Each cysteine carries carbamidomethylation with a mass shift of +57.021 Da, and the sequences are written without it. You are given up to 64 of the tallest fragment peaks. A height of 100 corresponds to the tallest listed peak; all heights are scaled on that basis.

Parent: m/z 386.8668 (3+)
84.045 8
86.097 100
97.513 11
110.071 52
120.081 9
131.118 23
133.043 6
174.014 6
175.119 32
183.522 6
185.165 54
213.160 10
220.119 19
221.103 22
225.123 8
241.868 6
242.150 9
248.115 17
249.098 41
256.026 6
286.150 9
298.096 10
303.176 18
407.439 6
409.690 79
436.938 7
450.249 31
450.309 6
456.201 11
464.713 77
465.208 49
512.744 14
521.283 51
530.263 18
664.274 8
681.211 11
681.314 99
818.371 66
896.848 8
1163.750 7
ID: VLQHCAFQR
Estimated confidence: 99%
Error: +1.9 ppm; Bonds covered: 8 of 8; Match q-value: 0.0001; Precursor neutral mass: 1157.579 Da; Order taken from the database: none
Marked peaks: {"L/I immonium": 86.097, "y5": 681.314, "y6++": 409.690, "y6": 818.371, "a2": 185.165, "H immonium": 110.071, "y4": 521.283, "y7-NH3++": 465.208, "y1": 175.119, "y3": 450.249, "y2": 303.176, "y8++": 530.263, "b2": 213.160, "HC internal": 298.096, "LQ internal": 242.150, "F immonium": 120.081, "y2-NH3": 286.150, "Q-NH3 immonium": 84.045, "C(cam) immonium": 133.043}

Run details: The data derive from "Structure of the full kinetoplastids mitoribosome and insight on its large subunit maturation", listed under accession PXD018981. The study's record names Leishmania tarentolae and Trypanosoma cruzi cruzi. Proteolytic enzyme: trypsin. The measurements were made on Q Exactive.